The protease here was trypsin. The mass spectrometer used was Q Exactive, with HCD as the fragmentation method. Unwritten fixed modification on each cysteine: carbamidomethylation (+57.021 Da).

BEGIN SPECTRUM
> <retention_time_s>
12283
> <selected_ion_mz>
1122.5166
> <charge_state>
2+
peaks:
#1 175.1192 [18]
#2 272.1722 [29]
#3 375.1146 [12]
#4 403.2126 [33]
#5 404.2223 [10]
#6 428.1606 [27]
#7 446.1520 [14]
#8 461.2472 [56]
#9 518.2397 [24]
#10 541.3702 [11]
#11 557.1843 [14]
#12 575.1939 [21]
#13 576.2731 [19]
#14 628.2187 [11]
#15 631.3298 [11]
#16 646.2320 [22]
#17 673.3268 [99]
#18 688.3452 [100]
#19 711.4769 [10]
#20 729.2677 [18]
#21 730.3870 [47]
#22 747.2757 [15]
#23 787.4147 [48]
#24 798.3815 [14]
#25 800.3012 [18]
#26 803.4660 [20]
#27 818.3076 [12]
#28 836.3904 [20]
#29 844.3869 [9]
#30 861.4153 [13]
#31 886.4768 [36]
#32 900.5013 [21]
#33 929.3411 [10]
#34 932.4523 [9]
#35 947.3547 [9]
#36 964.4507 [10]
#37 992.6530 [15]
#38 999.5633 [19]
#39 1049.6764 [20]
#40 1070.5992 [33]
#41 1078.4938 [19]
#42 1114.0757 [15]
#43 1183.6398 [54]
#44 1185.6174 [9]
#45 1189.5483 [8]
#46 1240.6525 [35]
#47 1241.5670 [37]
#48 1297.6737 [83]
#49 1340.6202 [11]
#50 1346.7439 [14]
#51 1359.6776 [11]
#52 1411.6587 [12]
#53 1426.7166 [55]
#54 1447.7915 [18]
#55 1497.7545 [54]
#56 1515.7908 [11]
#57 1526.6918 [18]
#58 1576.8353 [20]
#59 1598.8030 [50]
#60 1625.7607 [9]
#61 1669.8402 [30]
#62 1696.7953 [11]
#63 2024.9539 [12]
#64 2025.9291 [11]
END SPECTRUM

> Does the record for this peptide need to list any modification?
No modification to report.

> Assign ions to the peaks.
175.1192 -> y1 +R | 272.1722 -> y2 +P | 403.2126 -> y3 +M | 518.2397 -> y4 +D | 631.3298 -> y5 +L | 688.3452 -> y6 +G | 787.4147 -> y7 +V | 900.5013 -> y8 +L | 1183.6398 -> y10 +PW | 1240.6525 -> y11 +G | 1297.6737 -> y12 +G | 1426.7166 -> y13 +E | 1497.7545 -> y14 +A | 1598.8030 -> y15 +T | 1669.8402 -> y16 +A | 375.1146 -> b4 | 446.1520 -> b5 +A | 575.1939 -> b6 +E | 646.2320 -> b7 +A | 747.2757 -> b8 +T | 947.3547 -> b10 +AE | 2024.9539 -> y20-NH3 | 557.1843 -> b6-H2O | 628.2187 -> b7-H2O | 729.2677 -> b8-H2O | 800.3012 -> b9-H2O | 929.3411 -> b10-H2O

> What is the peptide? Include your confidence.
DSGDAEATAEGGPWLVGLDMPR (prob. 99%)

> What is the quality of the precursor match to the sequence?
m/z calculated: 1122.5155. Resulting error: +1.0 ppm.

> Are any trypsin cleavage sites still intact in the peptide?
Count: 0.